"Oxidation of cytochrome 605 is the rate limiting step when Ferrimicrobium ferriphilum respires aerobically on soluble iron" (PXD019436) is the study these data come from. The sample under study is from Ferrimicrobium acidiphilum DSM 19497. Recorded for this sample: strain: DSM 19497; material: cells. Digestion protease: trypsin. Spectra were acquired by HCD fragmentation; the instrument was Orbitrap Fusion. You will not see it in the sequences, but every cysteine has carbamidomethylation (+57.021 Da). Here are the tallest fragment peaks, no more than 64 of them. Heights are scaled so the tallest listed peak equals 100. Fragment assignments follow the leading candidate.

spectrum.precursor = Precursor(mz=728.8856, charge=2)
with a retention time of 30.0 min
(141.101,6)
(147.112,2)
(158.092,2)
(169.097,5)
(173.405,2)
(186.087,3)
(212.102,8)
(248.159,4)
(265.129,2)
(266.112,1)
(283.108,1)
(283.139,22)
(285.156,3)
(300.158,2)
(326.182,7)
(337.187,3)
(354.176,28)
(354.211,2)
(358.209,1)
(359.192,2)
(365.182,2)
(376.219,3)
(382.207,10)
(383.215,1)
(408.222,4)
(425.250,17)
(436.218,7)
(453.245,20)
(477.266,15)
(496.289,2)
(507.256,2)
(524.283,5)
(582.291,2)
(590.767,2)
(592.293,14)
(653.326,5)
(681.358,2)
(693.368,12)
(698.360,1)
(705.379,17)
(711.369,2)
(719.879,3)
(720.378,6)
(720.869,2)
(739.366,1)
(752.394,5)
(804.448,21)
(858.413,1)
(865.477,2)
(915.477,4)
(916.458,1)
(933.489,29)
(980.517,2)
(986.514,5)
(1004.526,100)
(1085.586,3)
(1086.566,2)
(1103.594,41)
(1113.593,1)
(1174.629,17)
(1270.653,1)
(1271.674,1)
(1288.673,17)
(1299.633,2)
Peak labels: y1 +K (147.112), y2 +T (248.159), y3 +Q (376.219), y4 +T (477.266), y5 +D (592.293), y6 +I (705.379), y7 +V (804.448), y8 +E (933.489), y9 +A (1004.526), y10 +V (1103.594), y11 +A (1174.629), y12 +N (1288.673), y13^2 +P (693.368), b2 +AP (169.097), b3 +N (283.139), b4 +A (354.176), b5 +V (453.245), b6 +A (524.283), b7 +E (653.326), b8 +V (752.394), b9 +I (865.477), y3-H2O (358.209), y3-NH3 (359.192), y8-H2O (915.477), y8-NH3 (916.458), y9-H2O (986.514), y10-H2O (1085.586), y10-NH3 (1086.566), y12-H2O (1270.653), b3-H2O (265.129), b3-NH3 (266.112), b5-NH3 (436.218), b6-NH3 (507.256), a2 (141.101), a4 (326.182), a5 (425.250), a6 (496.289), precursor-H2O^2 (719.879), precursor-NH3^2 (720.378), internal NA-CO (158.092), internal NA (186.087), internal PN (212.102), internal NAV (285.156), internal VAE (300.158), internal PNAV (382.207), internal PNAVAE (582.291)
Sequences that fit:
1) APNAVAEVIDTQTK (firm, 99%)
Mods: none
Elemental formula: C62H105N17O23
Theoretical neutral mass: 1455.7569 Da
Error: -0.2 ppm
Backbone bonds with an ion: 13 of 13
Protein match: Uncharacterized protein (FEAC_09450, A0A0D8FVC6)
Position in protein: 122-135
Organism: Ferrimicrobium acidiphilum
Observed mass: 1455.757 Da